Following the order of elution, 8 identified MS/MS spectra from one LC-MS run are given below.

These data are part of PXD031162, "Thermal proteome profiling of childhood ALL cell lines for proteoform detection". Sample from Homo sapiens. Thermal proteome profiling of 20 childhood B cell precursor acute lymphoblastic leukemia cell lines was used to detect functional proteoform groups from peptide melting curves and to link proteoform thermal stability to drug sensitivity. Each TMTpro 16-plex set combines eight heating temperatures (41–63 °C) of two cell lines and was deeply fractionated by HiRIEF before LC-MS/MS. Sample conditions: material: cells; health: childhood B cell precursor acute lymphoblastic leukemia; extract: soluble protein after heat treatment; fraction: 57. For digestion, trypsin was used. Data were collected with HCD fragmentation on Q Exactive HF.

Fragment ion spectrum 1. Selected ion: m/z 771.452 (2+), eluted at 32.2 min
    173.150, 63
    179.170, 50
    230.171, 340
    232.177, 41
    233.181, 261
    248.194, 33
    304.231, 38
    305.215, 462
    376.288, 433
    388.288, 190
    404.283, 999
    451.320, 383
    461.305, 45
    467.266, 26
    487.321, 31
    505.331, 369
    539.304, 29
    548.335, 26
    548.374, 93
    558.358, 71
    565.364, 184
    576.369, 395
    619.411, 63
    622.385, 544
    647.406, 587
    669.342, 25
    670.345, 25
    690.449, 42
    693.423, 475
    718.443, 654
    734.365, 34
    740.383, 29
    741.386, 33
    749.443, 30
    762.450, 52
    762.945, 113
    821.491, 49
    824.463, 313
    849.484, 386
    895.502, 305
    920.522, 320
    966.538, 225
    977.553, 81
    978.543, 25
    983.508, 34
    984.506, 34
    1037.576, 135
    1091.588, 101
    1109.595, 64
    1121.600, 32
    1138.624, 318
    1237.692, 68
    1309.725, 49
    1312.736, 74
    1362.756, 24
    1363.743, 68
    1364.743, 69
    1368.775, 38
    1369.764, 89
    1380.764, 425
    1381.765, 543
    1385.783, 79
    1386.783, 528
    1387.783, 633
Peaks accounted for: 451.320 y1 +K(tmtpro); 565.364 y2 +N; 622.385 y3 +G; 693.423 y4 +A; 824.463 y5 +M; 895.502 y6 +A; 966.538 y7 +A; 1037.576 y8 +A; 1138.624 y9 +T; 404.283 b1 +(tmtpro)-V; 505.331 b2 +T; 576.369 b3 +A; 647.406 b4 +A; 718.443 b5 +A; 849.484 b6 +M; 920.522 b7 +A; 1091.588 b9 +GN; 548.335 y2-NH3; 1121.600 y9-NH3; 487.321 b2-H2O; 558.358 b3-H2O; 376.288 a1; 548.374 a3; 619.411 a4; 690.449 a5; 821.491 a6; 762.450 p-H2O²⁺; 762.945 p-NH3²⁺; 305.215 whole tag
Suggested sequence: (tmtpro)-VTAAAMAGNK(tmtpro), 0.99
Modifications: a TMTpro tag on the N-terminus and a TMTpro tag on K10
Precursor neutral mass: 1540.889 Da

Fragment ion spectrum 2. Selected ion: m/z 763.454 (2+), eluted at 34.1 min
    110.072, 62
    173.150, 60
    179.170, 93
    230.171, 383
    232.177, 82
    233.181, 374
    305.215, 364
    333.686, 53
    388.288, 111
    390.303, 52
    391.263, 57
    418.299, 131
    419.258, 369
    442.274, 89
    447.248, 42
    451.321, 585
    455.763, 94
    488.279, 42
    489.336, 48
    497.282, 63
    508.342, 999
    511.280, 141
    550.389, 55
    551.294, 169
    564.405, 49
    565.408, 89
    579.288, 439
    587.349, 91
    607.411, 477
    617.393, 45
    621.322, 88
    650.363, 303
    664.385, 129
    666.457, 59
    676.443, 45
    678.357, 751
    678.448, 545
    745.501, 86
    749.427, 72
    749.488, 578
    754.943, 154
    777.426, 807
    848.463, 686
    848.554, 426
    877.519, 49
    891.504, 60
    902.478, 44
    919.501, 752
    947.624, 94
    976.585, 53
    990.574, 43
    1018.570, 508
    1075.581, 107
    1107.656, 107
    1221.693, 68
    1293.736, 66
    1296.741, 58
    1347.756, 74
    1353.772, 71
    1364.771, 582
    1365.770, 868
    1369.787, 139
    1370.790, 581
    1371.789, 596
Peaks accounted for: 451.321 y1 +K(tmtpro); 508.342 y2 +G; 607.411 y3 +V; 678.448 y4 +A; 749.488 y5 +A; 848.554 y6 +V; 947.624 y7 +V; 1107.656 y8 +C(cam); 419.258 b1 +(tmtpro)-N; 579.288 b2 +C(cam); 678.357 b3 +V; 777.426 b4 +V; 848.463 b5 +A; 919.501 b6 +A; 1018.570 b7 +V; 1075.581 b8 +G; 902.478 b6-NH3; 391.263 a1; 551.294 a2; 650.363 a3; 749.427 a4; 891.504 a6; 990.574 a7; 754.943 p-NH3²⁺; 305.215 whole tag
Suggested sequence: (tmtpro)-NC(cam)VVAAVGK(tmtpro), 0.99
Modifications: a TMTpro tag on the N-terminus, carbamidomethylation on C2 and a TMTpro tag on K9
Precursor neutral mass: 1524.893 Da

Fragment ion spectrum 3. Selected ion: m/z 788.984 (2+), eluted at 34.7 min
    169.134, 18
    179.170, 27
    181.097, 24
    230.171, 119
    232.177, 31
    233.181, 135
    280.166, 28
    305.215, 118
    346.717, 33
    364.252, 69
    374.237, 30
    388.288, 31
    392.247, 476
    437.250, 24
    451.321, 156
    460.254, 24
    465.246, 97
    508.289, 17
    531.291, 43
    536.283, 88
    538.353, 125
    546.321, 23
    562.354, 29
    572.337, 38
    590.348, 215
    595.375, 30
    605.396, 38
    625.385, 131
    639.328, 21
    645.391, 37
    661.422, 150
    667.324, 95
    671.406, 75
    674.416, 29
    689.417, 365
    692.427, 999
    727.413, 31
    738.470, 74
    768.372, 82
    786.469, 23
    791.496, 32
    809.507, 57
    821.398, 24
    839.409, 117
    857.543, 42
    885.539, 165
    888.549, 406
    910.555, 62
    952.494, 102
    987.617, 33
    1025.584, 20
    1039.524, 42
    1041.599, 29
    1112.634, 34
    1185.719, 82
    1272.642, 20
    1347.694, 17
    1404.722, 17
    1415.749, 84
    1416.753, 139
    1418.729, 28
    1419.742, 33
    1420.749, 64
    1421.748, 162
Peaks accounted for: 451.321 y1 +K(tmtpro); 538.353 y2 +S; 595.375 y3 +G; 692.427 y4 +P; 791.496 y5 +V; 888.549 y6 +P; 987.617 y7 +V; 1185.719 y9 +PT; 392.247 b1 +(tmtpro)-S; 590.348 b3 +PT; 689.417 b4 +V; 786.469 b5 +P; 885.539 b6 +V; 674.416 y4-H2O; 572.337 b3-H2O; 671.406 b4-H2O; 364.252 a1; 562.354 a3; 661.422 a4; 857.543 a6; 305.215 whole tag
Suggested sequence: (tmtpro)-SPTVPVPGSK(tmtpro), 0.99
Modifications: a TMTpro tag on the N-terminus and a TMTpro tag on K10
Precursor neutral mass: 1575.953 Da

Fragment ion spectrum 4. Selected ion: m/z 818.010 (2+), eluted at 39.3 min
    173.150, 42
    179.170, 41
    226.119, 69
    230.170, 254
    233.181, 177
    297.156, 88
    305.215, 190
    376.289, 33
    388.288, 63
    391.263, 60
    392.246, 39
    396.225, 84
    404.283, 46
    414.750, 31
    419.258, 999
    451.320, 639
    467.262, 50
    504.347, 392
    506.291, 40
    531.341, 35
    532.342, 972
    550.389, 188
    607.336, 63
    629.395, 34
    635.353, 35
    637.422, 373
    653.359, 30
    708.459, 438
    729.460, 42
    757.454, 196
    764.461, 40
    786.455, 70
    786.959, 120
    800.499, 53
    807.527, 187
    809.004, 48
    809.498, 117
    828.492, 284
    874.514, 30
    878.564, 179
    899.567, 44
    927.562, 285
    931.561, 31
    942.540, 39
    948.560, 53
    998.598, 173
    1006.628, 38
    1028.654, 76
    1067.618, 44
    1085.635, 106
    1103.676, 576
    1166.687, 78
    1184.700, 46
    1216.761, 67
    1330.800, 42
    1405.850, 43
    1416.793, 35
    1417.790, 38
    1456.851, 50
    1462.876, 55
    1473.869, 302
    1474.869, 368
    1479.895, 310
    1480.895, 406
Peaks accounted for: 451.320 y1 +K(tmtpro); 550.389 y2 +V; 637.422 y3 +S; 708.459 y4 +A; 807.527 y5 +V; 878.564 y6 +A; 1006.628 y7 +Q; 1103.676 y8 +P; 1216.761 y9 +L; 419.258 b1 +(tmtpro)-N; 532.342 b2 +L; 629.395 b3 +P; 757.454 b4 +Q; 828.492 b5 +A; 927.562 b6 +V; 998.598 b7 +A; 1085.635 b8 +S; 1184.700 b9 +V; 1067.618 b8-H2O; 1166.687 b9-H2O; 391.263 a1; 504.347 a2; 729.460 a4; 800.499 a5; 899.567 a6; 809.004 p-H2O²⁺; 809.498 p-NH3²⁺; 226.119 internal PQ; 297.156 internal PQA; 396.225 internal PQAV; 467.262 internal PQAVA; 305.215 whole tag
Suggested sequence: (tmtpro)-NLPQAVASVK(tmtpro), 0.99
Modifications: a TMTpro tag on the N-terminus and a TMTpro tag on K10
Precursor neutral mass: 1634.005 Da

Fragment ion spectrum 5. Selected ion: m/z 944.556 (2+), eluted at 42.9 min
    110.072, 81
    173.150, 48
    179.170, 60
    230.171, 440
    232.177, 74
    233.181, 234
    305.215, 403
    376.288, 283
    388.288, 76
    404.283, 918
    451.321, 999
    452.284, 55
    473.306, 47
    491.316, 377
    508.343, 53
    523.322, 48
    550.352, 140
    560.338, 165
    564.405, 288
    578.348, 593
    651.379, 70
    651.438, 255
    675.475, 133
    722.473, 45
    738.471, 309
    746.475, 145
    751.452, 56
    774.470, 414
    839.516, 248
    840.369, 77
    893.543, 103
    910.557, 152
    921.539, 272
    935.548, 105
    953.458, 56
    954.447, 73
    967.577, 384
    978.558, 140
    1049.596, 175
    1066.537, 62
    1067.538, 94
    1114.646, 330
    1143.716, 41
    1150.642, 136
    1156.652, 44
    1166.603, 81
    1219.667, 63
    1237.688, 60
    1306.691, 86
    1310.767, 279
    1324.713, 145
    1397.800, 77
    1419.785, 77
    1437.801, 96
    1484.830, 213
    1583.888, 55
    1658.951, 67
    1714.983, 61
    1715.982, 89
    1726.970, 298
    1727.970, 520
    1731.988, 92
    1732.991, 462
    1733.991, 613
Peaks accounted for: 451.321 y1 +K(tmtpro); 564.405 y2 +I; 651.438 y3 +S; 738.471 y4 +S; 839.516 y5 +T; 910.557 y6 +A; 967.577 y7 +G; 1114.646 y8 +F; 1310.767 y10 +PV; 1397.800 y11 +S; 1484.830 y12 +S; 404.283 b1 +(tmtpro)-V; 491.316 b2 +S; 578.348 b3 +S; 774.470 b5 +PV; 921.539 b6 +F; 978.558 b7 +G; 1049.596 b8 +A; 1150.642 b9 +T; 1237.688 b10 +S; 1324.713 b11 +S; 1437.801 b12 +I; 473.306 b2-H2O; 560.338 b3-H2O; 1219.667 b10-H2O; 1306.691 b11-H2O; 1419.785 b12-H2O; 376.288 a1; 550.352 a3; 746.475 a5; 893.543 a6; 935.548 p-H2O²⁺; 305.215 whole tag
Suggested sequence: (tmtpro)-VSSPVFGATSSIK(tmtpro), 0.99
Modifications: a TMTpro tag on the N-terminus and a TMTpro tag on K13
Precursor neutral mass: 1887.097 Da

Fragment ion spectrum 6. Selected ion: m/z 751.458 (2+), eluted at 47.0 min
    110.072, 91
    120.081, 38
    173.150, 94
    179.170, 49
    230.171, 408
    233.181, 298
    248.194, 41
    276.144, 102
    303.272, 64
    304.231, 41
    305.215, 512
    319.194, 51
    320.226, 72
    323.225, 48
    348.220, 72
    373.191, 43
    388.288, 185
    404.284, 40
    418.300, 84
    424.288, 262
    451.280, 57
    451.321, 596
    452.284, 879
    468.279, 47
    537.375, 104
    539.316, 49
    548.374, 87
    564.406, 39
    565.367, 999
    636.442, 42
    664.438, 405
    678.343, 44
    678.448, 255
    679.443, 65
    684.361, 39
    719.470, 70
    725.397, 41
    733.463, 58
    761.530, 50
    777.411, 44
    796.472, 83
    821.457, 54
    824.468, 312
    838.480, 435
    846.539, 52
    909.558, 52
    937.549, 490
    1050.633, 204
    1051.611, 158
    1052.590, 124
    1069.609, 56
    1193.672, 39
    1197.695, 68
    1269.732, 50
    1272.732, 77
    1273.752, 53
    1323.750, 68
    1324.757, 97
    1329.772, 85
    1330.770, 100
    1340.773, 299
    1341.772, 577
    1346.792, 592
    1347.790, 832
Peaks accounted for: 451.321 y1 +K(tmtpro); 678.448 y3 +LN; 838.480 y4 +C(cam); 1050.633 y6 +IV; 452.284 b1 +(tmtpro)-F; 565.367 b2 +I; 664.438 b3 +V; 824.468 b4 +C(cam); 937.549 b5 +L; 821.457 y4-NH3; 424.288 a1; 537.375 a2; 636.442 a3; 796.472 a4; 909.558 a5; 373.191 internal IVC(cam); 120.081 F immonium; 305.215 whole tag
Suggested sequence: (tmtpro)-FIVC(cam)LNK(tmtpro), 0.99
Modifications: a TMTpro tag on the N-terminus, carbamidomethylation on C4 and a TMTpro tag on K7
Precursor neutral mass: 1500.901 Da

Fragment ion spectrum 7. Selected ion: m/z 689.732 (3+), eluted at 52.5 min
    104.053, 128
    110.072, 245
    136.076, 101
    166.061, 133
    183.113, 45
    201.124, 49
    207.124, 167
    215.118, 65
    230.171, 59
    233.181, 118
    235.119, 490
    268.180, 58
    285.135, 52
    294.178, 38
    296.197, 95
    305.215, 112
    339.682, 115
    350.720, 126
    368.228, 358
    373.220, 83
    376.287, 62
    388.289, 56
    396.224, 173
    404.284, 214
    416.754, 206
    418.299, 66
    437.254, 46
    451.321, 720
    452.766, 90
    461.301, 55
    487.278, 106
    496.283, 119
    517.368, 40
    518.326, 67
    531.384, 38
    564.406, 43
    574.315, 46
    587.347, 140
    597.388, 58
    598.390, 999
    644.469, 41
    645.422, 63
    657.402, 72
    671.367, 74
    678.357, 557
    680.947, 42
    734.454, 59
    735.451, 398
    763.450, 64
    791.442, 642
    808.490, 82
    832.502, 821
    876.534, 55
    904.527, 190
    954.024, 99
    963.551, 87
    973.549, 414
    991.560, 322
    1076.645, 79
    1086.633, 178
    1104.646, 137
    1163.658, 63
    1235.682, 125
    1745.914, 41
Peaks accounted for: 451.321 y1 +K(tmtpro); 598.390 y2 +F; 735.451 y3 +H; 368.228 y3²⁺; 832.502 y4 +P; 416.754 y4²⁺; 963.551 y5 +M; 1163.658 y7 +SL; 404.284 b1 +(tmtpro)-V; 461.301 b2 +G; 518.326 b3 +G; 678.357 b4 +C(cam); 791.442 b5 +L; 904.527 b6 +L; 991.560 b7 +S; 1104.646 b8 +L; 1235.682 b9 +M; 973.549 b7-H2O; 1086.633 b8-H2O; 376.287 a1; 763.450 a5; 876.534 a6; 1076.645 a8; 183.113 internal LS-H2O; 201.124 internal LS; 207.124 internal PH-CO; 235.119 internal PH; 285.135 internal HF; 104.053 M immonium; 110.072 H immonium; 305.215 whole tag
Suggested sequence: (tmtpro)-VGGC(cam)LLSLMPHFK(tmtpro), 0.99
Modifications: a TMTpro tag on the N-terminus, carbamidomethylation on C4 and a TMTpro tag on K13
Precursor neutral mass: 2066.174 Da

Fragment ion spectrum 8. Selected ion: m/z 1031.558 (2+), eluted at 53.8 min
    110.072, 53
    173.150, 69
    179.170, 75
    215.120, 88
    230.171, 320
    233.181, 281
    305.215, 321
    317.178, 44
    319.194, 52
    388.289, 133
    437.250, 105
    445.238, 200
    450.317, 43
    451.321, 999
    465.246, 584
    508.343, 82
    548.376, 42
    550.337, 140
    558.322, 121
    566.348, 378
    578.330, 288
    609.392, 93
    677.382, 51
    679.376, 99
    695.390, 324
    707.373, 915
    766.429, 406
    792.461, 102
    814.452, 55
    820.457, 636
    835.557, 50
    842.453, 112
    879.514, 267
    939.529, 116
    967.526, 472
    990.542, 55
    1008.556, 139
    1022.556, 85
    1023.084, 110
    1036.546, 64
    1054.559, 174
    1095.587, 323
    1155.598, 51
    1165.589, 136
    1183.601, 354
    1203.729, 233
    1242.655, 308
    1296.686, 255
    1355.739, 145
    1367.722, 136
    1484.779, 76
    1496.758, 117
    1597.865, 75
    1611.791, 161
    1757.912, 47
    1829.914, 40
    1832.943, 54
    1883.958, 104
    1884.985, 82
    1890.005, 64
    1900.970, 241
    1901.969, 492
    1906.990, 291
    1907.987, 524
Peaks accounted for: 451.321 y1 +K(tmtpro); 566.348 y2 +D; 695.390 y3 +E; 766.429 y4 +A; 879.514 y5 +L; 1008.556 y6 +E; 1095.587 y7 +S; 1242.655 y8 +F; 1355.739 y9 +L; 1484.779 y10 +E; 1597.865 y11 +L; 465.246 b1 +(tmtpro)-C(cam); 578.330 b2 +L; 707.373 b3 +E; 820.457 b4 +L; 967.526 b5 +F; 1054.559 b6 +S; 1183.601 b7 +E; 1296.686 b8 +L; 1367.722 b9 +A; 1496.758 b10 +E; 1611.791 b11 +D; 677.382 y3-H2O; 990.542 y6-H2O; 1036.546 b6-H2O; 1165.589 b7-H2O; 437.250 a1; 550.337 a2; 679.376 a3; 792.461 a4; 939.529 a5; 1155.598 a7; 1022.556 p-H2O²⁺; 305.215 whole tag
Suggested sequence: (tmtpro)-C(cam)LELFSELAEDK(tmtpro), 0.99
Modifications: a TMTpro tag on the N-terminus, carbamidomethylation on C1 and a TMTpro tag on K12
Precursor neutral mass: 2061.101 Da